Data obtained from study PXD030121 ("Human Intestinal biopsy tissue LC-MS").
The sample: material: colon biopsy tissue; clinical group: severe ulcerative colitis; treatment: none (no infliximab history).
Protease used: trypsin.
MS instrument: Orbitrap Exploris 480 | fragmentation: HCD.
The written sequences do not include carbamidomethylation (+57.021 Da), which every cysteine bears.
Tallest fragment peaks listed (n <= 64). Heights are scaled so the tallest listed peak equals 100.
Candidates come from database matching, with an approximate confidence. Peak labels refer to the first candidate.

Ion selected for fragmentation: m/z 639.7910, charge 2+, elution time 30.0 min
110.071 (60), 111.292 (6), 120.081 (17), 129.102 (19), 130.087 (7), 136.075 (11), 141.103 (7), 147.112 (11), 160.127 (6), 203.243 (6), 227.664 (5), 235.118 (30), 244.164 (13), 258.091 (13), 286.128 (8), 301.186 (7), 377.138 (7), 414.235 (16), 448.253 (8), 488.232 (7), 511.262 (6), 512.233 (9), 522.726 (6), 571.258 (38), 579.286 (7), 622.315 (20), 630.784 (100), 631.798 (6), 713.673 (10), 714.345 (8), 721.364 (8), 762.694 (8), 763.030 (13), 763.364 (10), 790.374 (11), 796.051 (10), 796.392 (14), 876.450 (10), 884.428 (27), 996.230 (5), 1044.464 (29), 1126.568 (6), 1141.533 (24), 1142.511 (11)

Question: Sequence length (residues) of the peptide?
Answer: 11 amino acid residues.

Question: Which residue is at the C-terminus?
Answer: Lysine [K].

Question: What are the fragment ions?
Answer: y1 at 147.112, y2 at 244.164, y3 at 301.186, y4 at 448.253, y5 at 579.286, y7 at 721.364, y8 at 884.428, y9 at 1044.464, y9++ at 522.726, y10++ at 571.258, b2 at 235.118, y1-H2O at 129.102, y1-NH3 at 130.087, b3-H2O at 377.138, prec-H2O++ at 630.784, PC internal at 258.091, immonium H at 110.071, immonium F at 120.081, immonium Y at 136.075

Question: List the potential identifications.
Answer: {"HPCYAAMFGPK": "near certain"}

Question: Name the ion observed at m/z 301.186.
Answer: The ion y3 accounts for m/z 301.186: the last 3 residues (GPK), charge 1+.

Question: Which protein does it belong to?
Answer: Cysteine-rich protein 1 (CRIP1, P50238), residues 54 to 64.

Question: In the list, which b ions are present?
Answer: b2.